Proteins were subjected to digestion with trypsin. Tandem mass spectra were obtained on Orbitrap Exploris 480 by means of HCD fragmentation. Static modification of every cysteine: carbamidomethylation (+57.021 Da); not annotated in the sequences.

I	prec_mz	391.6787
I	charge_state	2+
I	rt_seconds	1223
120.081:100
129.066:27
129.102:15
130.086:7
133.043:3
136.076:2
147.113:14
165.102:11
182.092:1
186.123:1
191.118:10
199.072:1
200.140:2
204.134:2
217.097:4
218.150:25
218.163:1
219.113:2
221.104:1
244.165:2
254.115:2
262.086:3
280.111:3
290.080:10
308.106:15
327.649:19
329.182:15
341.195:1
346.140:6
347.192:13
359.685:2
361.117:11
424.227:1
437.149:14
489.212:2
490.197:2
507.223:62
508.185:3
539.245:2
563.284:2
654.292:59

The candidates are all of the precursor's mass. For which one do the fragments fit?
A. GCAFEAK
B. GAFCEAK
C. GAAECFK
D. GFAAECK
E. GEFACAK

B. Tally of matched b and y ions: 3 for A, 8 for B, 4 for C, 3 for D and 2 for E.

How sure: 0.99
Peak identities: 120.08 imm(F); 507.22 y4; 654.29 y5; 129.07 b2; 218.15 y2; 327.65 y5++; 129.10 y1-H2O; 308.11 int FC; 329.18 y3-H2O; 147.11 y1; 437.15 int FCE; 347.19 y3; 361.12 int CEA; 290.08 int CE; 191.12 int AF-CO; 130.09 y1-NH3; 133.04 imm(C(cam)); 508.19 int AFCE; 280.11 int FC-CO; 262.09 int CE-CO; 489.21 y4-H2O; 490.20 y4-NH3; 200.14 y2-H2O; 219.11 int AF; 254.12 y4++